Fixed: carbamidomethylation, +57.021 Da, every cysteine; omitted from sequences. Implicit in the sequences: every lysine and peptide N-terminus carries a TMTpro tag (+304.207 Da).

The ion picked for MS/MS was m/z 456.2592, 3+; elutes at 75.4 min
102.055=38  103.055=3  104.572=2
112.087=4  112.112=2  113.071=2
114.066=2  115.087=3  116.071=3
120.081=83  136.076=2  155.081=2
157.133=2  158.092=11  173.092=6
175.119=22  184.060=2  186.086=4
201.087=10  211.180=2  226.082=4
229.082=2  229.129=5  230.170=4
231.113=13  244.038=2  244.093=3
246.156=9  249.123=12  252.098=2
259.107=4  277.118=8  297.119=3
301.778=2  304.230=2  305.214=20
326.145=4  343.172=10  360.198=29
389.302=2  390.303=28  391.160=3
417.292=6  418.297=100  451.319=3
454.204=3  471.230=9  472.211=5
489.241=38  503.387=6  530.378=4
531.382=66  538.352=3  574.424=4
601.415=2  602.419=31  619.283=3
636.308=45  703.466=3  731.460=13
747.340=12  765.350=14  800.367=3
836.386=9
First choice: LLAEFENAR (confidence 0.99)
Mods: only the fixed ones
Chemical formula: C55[13C]7H100N14[15N]2O18
Precursor error: -1.4 ppm
Matched intensity: 89%
Bond coverage: 8 of 8
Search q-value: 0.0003
Measured neutral mass: 1365.756 Da
Peak annotations: y1+ 175.119 | y2+ 246.156 | y3+ 360.198 | y4+ 489.241 | y5+ 636.308 | y6+ 765.350 | y7+ 836.386 | b1+ 418.297 | b2+ 531.382 | b3+ 602.419 | b4+ 731.460 | y1-NH3+ 158.092 | y2-NH3+ 229.129 | y3-NH3+ 343.172 | y4-H2O+ 471.230 | y4-NH3+ 472.211 | y5-NH3+ 619.283 | y6-H2O+ 747.340 | a1+ 390.303 | a2+ 503.387 | a3+ 574.424 | a4+ 703.466 | int AE-CO 173.092 | int NA 186.086 | int AE 201.087 | int EN-H2O 226.082 | int EN 244.093 | int EF-CO 249.123 | int EF-H2O 259.107 | int EF 277.118 | int FEN 391.160 | E immonium 102.055 | R-NH3 immonium 112.087 | F immonium 120.081 | intact tag 305.214

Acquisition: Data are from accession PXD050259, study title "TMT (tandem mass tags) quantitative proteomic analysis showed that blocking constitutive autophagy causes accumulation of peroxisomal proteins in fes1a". The sample originates from Arabidopsis thaliana. Recorded for this sample: material: seedlings; medium: MS solid medium. The peptides result from digestion with trypsin. Spectra from Q Exactive HF, fragmentation method HCD.